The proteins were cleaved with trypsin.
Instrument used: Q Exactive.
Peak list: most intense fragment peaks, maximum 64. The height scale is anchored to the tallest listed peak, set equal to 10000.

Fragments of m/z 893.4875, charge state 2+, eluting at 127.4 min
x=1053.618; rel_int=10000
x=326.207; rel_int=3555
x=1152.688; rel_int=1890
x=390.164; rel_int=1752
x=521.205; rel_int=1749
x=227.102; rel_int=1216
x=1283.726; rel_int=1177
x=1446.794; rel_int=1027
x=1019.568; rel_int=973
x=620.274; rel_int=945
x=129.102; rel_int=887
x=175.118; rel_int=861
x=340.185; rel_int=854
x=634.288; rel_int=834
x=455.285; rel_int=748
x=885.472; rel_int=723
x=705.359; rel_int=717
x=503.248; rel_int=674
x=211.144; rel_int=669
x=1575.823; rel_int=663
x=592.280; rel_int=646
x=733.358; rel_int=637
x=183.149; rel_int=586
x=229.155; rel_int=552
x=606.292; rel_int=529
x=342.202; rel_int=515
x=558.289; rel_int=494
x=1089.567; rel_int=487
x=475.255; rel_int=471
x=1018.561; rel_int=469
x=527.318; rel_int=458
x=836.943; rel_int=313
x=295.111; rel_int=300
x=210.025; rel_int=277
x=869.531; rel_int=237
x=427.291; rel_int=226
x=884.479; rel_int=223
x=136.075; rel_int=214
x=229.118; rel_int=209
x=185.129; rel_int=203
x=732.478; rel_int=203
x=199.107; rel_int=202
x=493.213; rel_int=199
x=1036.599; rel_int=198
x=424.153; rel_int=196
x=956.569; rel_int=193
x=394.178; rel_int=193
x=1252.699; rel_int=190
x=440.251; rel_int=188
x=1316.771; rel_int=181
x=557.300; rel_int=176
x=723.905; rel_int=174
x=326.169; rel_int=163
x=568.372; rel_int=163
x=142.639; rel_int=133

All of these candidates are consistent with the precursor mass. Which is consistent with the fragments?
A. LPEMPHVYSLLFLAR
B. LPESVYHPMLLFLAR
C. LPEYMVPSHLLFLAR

Selected: C, LPEYMVPSHLLFLAR.

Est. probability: 99%
Assigned peaks: 136.08 (immonium Y), 175.12 (y1), 183.15 (a2), 185.13 (int LA), 199.11 (int PE-CO), 211.14 (b2), 227.10 (int PE), 295.11 (int YM), 340.19 (b3), 390.16 (int PEY), 394.18 (int YMV), 424.15 (int EYM), 475.26 (a4), 503.25 (b4), 521.21 (int PEYM), 527.32 (y9²⁺), 606.29 (a5), 620.27 (int PEYMV), 634.29 (b5), 705.36 (b12-H2O²⁺), 723.91 (y12²⁺), 732.48 (y6), 733.36 (b6), 836.94 (y14²⁺), 869.53 (y7), 884.48 (p-H2O²⁺), 956.57 (y8), 1036.60 (y9-NH3), 1053.62 (y9), 1152.69 (y10), 1283.73 (y11), 1446.79 (y12), 1575.82 (y13)